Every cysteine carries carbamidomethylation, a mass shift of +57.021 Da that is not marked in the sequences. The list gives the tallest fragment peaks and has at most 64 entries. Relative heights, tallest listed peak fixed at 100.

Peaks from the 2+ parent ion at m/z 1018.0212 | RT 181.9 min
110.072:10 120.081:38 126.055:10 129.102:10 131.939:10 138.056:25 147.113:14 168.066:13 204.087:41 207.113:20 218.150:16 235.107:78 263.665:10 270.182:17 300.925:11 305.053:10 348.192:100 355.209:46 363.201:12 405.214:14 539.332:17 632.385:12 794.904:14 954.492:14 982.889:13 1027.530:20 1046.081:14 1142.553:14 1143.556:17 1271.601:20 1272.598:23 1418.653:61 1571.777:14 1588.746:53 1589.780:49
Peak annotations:
110.072,immonium H
120.081,immonium F
129.102,y1-H2O
147.113,y1
207.113,a2
218.150,y2
235.107,b2
270.182,int. LVG
348.192,b3
355.209,y3
539.332,y5
794.904,y14^2
1027.530,y9
1142.553,y10
1143.556,y10 iso1
1271.601,y11
1272.598,y11 iso1
1418.653,y12
1571.777,y14-NH3
Hits:
#1 AYLVGLFEDTNLCAIHAK (confidence 99%)
Theoretical neutral mass: 2034.0244 Da
Precursor error: +1.7 ppm
Intensity explained: 64%
Residues the ladder does not order: A1-Y2, G5-L6, T10-C13, A14-I15

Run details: Source species: Homo sapiens. Fragmentation method: HCD.